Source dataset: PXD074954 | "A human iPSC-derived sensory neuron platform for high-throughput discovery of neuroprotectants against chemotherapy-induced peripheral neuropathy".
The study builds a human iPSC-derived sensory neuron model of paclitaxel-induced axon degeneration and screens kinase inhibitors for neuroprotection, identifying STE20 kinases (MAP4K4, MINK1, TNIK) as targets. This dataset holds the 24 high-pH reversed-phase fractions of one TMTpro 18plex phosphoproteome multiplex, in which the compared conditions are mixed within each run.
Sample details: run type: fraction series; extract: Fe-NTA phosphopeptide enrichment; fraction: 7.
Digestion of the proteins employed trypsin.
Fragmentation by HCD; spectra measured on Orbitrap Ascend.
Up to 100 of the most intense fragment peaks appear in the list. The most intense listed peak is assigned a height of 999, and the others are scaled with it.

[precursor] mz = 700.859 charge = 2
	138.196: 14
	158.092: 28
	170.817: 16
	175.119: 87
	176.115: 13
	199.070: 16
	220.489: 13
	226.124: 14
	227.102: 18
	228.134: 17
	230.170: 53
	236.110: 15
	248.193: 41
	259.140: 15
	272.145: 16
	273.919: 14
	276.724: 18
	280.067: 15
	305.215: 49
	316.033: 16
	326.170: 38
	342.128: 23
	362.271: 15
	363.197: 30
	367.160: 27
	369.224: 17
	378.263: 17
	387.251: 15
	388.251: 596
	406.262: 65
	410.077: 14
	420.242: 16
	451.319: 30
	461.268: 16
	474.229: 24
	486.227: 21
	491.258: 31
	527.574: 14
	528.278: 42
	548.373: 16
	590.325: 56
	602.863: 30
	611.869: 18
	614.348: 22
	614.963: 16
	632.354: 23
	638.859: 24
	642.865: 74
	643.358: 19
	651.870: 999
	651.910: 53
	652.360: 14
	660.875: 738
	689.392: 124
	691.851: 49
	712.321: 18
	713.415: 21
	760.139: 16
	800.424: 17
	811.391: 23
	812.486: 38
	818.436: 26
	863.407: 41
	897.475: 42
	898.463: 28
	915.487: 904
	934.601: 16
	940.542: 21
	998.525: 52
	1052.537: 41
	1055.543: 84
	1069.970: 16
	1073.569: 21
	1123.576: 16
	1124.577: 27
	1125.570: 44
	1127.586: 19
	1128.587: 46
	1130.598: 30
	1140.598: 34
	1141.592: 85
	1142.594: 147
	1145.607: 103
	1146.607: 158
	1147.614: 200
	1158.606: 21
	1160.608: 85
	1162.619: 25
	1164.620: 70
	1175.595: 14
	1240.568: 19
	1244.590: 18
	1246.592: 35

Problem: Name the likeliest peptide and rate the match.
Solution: [TMTpro]-T[Phospho]PEVVQSTR
How sure: 99%

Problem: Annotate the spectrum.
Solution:
158.09,y1-NH3
175.12,y1
227.10,int(PE)
228.13,int(VQ)
259.14,y2-NH3
305.22,cleaved tag
326.17,int(PEV)
363.20,y3
474.23,y4-NH3
486.23,b1
491.26,y4
590.33,y5
614.35,b3-H3PO4
651.87,prec-H3PO4++
689.39,y6
691.85,prec-H2O++
712.32,b3
713.42,b4-H3PO4
800.42,y7-H2O
811.39,b4
812.49,b5-H3PO4
818.44,y7
897.48,y8-H2O
898.46,y8-NH3
915.49,y8
940.54,b6-H3PO4